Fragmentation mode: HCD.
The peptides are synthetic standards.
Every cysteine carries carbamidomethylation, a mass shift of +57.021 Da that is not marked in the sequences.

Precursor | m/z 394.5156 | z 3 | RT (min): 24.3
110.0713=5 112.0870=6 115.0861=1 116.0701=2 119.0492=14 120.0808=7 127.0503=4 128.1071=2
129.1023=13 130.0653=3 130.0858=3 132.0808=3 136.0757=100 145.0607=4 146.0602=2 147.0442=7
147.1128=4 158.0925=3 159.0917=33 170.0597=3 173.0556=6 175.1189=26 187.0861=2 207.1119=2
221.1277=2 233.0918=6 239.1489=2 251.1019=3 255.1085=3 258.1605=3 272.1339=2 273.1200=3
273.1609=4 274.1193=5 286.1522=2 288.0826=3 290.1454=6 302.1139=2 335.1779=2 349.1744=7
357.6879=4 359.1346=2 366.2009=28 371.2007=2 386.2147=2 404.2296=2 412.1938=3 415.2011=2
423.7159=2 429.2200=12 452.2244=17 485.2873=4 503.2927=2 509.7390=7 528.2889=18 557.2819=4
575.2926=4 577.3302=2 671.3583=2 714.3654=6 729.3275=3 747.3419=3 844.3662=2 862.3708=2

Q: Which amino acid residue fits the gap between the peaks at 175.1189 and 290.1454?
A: Gap 115.0265: aspartate (D), residue mass 115.0269.

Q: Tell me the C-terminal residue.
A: R (arginine).

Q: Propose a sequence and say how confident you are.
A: YDGDWVRDR 99%

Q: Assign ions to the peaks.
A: 112.09 (R-NH3 immonium), 136.08 (Y immonium), 145.06 (int. DG-CO), 158.09 (y1-NH3+), 159.09 (W immonium), 173.06 (int. DG), 175.12 (y1+), 251.10 (a2+), 258.16 (int. WV-CO), 272.13 (y2-H2O+), 273.12 (y2-NH3+), 273.16 (y4++), 274.12 (int. DW-CO), 286.15 (int. WV), 288.08 (int. DGD), 290.15 (y2+), 302.11 (int. DW), 357.69 (y5-NH3++), 359.13 (int. GDW), 366.20 (y5++), 371.20 (int. VRD), 415.20 (y6-NH3++), 423.72 (y6++), 429.22 (y3-NH3+), 452.22 (y7++), 509.74 (y8++), 528.29 (y4-NH3+), 557.28 (int. DWVR), 714.37 (y5-NH3+)

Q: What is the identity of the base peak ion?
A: The ion Y immonium accounts for m/z 136.0757: the immonium ion of tyrosine.

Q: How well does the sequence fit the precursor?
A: Calculation gives m/z 394.5160, hence an error of -1.0 ppm.